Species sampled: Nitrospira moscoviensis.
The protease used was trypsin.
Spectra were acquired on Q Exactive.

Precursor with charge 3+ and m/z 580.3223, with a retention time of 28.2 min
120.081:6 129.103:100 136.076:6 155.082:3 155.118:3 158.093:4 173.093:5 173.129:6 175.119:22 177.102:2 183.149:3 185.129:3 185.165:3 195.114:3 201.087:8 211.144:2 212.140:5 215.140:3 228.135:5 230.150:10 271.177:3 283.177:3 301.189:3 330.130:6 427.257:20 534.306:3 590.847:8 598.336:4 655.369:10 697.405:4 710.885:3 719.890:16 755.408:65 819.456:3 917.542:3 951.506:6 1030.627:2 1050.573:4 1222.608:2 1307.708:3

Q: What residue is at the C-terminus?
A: Arginine (R)

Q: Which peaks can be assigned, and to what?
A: {"F immonium": 120.081, "Y immonium": 136.076, "y1-17": 158.093, "internal-AE-28": 173.093, "y1": 175.119, "internal-AE": 201.087, "b2-18": 212.140, "b2": 230.150, "y2-17": 271.177, "b3-18": 283.177, "b3": 301.189, "internal-AEE": 330.130, "y6^2+": 427.257, "y8^2+": 534.306, "y9^2+": 590.847, "y4": 598.336, "y10^2+": 655.369, "y5": 697.405, "y11-18^2+": 710.885, "y11^2+": 719.890, "y12^2+": 755.408, "y13^2+": 819.456, "y7-17": 951.506, "y8-17": 1050.573}

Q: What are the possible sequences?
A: TKAEELVDRVFYIR
Certainty: very high
Close rivals: none

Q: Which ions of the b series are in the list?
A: b2 and b3.

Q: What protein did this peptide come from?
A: Putative Type IV pili biogenesis protein PilQ (NITMOv2_1246, A0A0K2G9X9), residues 326 to 339.